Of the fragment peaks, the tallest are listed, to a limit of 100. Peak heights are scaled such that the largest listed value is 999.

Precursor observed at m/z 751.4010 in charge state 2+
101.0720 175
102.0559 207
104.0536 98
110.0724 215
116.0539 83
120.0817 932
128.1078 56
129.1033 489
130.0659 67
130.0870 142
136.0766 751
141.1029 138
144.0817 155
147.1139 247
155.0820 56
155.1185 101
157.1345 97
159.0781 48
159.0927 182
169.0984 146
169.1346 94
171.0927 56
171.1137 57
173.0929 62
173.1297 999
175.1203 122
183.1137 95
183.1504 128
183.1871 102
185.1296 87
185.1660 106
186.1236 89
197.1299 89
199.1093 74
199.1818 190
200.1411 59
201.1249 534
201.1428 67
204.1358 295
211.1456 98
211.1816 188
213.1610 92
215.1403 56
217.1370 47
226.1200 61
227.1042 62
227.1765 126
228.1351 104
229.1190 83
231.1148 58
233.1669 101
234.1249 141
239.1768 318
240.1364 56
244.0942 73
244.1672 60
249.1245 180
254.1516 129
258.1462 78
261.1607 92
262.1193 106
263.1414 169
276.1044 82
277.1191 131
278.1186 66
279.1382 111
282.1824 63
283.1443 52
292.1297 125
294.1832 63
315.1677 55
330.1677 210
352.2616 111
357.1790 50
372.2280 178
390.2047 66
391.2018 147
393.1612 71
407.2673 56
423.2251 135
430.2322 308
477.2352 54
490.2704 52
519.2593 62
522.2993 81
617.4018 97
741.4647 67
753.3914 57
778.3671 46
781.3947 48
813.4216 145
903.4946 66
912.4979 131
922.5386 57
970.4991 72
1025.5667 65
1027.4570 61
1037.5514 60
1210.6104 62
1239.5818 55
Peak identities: 147.1139 is y1 +K; 423.2251 is y3 +FE; 522.2993 is y4 +V; 813.4216 is y6 +YQ; 912.4979 is y7 +V; 1025.5667 is y8 +I; 201.1249 is b2 +TV; 330.1677 is b3 +E; 477.2352 is b4 +F; 129.1033 is y1-18; 130.0870 is y1-17; 258.1462 is y2-18; 183.1137 is b2-18; 173.1297 is a2; 390.2047 is int. EFI; 391.2018 is int. VYQ; 490.2704 is int. VYQV; 101.0720 is imm Q; 102.0559 is imm E; 120.0817 is imm F; 136.0766 is imm Y
Shortlist:
* TVEFIVYQVFEK - 99%
Error: +0.7 ppm; Share of listed intensity explained: 42%; Protein match: Phenylalanine--tRNA ligase, mitochondrial (MSF1, Q5AD28); Protein positions: 228-239; Neutral mass: 1500.787 Da; Stretches of unproven order: T1-V2, Y7-Q8, F10-E11

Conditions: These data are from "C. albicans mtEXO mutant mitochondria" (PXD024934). The analysed material came from Candida albicans. Recorded for this sample: material: isolated mitochondria; extract: FASP trypsin digest. Digestion of the proteins employed trypsin. Fragmentation was carried out by HCD, with LTQ Orbitrap Elite as the instrument.